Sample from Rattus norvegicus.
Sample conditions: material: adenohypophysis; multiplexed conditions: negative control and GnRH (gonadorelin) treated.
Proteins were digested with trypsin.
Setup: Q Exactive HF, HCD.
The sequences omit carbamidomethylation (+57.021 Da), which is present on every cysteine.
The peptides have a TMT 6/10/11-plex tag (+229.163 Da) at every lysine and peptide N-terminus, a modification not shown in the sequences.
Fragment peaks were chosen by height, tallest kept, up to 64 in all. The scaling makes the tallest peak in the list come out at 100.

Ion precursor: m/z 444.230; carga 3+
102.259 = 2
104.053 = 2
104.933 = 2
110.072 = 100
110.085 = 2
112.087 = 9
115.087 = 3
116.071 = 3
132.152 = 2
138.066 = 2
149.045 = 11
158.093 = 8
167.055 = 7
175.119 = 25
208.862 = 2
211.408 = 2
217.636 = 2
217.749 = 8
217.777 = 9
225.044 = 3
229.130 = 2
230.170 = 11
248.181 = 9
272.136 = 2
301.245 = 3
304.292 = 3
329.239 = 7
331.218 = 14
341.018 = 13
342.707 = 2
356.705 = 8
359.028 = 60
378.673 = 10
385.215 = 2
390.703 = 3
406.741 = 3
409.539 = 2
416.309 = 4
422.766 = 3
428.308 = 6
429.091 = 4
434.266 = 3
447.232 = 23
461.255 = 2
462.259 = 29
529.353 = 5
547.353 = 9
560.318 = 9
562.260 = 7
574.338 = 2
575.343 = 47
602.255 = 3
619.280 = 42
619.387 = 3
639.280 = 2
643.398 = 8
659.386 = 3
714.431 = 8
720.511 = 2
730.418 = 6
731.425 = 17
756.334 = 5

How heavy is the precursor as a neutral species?
The expression (m/z − 1.00728) × 3 evaluates to 1329.668 Da.

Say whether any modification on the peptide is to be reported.
Nope.

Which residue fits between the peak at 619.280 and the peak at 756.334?
Between the peaks lies a gap of 137.054, matching histidine (H), for which the residue mass is 137.059.

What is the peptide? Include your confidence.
{"TMLHGDGTNR": "99%"}

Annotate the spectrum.
175.119 -> y1; 447.232 -> y4; 562.260 -> y5; 619.280 -> y6; 756.334 -> y7; 378.673 -> y7 2+; 331.218 -> b1; 462.259 -> b2; 575.343 -> b3; 356.705 -> b4 2+; 385.215 -> b5 2+; 158.093 -> y1-NH3; 272.136 -> y2-NH3; 602.255 -> y6-NH3; 434.266 -> a2; 547.353 -> a3; 104.053 -> imm(M); 110.072 -> imm(H); 112.087 -> imm(R-NH3); 230.170 -> intact tag

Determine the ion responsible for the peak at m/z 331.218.
mz=331.218; ion=b1; description=the first residue (T), charge 1+

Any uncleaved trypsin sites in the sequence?
No, none.